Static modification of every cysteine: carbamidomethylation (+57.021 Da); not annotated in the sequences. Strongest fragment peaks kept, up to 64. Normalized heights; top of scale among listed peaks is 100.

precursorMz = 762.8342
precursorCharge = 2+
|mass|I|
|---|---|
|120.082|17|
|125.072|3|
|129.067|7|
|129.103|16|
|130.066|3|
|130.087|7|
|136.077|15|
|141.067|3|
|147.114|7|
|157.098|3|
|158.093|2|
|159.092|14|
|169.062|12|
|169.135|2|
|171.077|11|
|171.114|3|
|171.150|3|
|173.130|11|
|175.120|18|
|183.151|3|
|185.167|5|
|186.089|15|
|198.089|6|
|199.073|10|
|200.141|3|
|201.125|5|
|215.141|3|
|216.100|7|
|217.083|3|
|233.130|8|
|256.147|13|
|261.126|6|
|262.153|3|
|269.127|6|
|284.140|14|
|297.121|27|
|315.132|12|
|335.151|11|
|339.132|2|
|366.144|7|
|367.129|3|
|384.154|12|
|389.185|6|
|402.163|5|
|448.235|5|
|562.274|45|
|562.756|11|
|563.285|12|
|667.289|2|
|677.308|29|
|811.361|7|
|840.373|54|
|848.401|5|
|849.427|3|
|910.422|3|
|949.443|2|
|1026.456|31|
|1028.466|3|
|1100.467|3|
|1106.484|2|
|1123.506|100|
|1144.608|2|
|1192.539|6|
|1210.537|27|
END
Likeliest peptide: EGQSPWYDNLCR
Confidence in the match: firm
Could also be: -
Modifications: only the fixed ones | Formula: C65H93N19O22S | Calculated mass: 1523.6463 Da | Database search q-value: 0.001 | Neutral mass: 1523.654 Da | Residues the ladder does not order: E1-Q3
Peaks accounted for: [(136.077, "imm(Y)"), (158.093, "y1-NH3"), (159.092, "imm(W)"), (169.062, "b2-H2O"), (175.120, "y1"), (186.089, "internal GQ"), (198.089, "internal QS-H2O"), (216.100, "internal QS"), (256.147, "internal PW-CO"), (284.140, "internal PW"), (297.121, "b3-H2O"), (315.132, "b3"), (335.151, "y2"), (384.154, "b4-H2O"), (402.163, "b4"), (448.235, "y3"), (562.274, "y4"), (667.289, "b6-H2O"), (677.308, "y5"), (840.373, "y6"), (1026.456, "y7"), (1106.484, "y8-NH3"), (1123.506, "y8"), (1210.537, "y9")]

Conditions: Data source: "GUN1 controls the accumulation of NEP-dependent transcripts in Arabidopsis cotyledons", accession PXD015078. The biological source of the sample is Arabidopsis thaliana. Conditions of this sample: strain: Col-0; genotype: wild type; material: seedlings (cotyledons); treatment: lincomycin; time: 6 days after sowing; extract: soluble protein fraction. Peptides were generated by digestion with trypsin. The instrument in this experiment was Q Exactive.